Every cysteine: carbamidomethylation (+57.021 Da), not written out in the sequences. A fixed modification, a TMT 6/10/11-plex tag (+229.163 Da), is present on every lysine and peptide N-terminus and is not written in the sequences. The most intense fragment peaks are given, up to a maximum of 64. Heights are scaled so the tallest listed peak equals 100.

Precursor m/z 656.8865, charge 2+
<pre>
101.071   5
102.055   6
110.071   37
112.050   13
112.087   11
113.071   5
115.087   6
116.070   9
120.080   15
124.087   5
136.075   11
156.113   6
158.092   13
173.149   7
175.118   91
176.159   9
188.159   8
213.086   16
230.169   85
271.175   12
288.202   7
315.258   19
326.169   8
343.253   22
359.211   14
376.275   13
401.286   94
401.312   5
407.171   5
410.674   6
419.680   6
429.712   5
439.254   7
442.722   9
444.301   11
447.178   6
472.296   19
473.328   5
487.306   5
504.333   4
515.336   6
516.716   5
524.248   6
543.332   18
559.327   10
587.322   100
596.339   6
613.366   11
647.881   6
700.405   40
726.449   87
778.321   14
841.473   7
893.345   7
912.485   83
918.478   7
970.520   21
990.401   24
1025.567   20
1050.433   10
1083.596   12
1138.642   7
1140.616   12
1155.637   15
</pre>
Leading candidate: ELLDPDLLR (tentative); else ELLDDPLLR (doubtful); else ELDLDPLLR (doubtful)
The order of two neighbouring residues is in doubt.
Measured neutral mass: 1311.758 Da
Identified fragments, assuming the first: immonium E 102.055 | immonium R-NH3 112.087 | y1-NH3 158.092 | y1 175.118 | cleaved tag 230.169 | y2-NH3 271.175 | y2 288.202 | LDP internal 326.169 | b1 359.211 | y3 401.286 | LLDP internal 439.254 | a2 444.301 | b2 472.296 | y5-NH3 596.339 | y5 613.366 | prec-H2O++ 647.881 | b4 700.405 | y7 841.473 | b6 912.485 | b7 1025.567 | b8 1138.642

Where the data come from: The sample is from Nematostella vectensis. Conditions of this sample: material: decellularized mesoglea (extracellular matrix). Enzyme: trypsin. Measured on Q Exactive.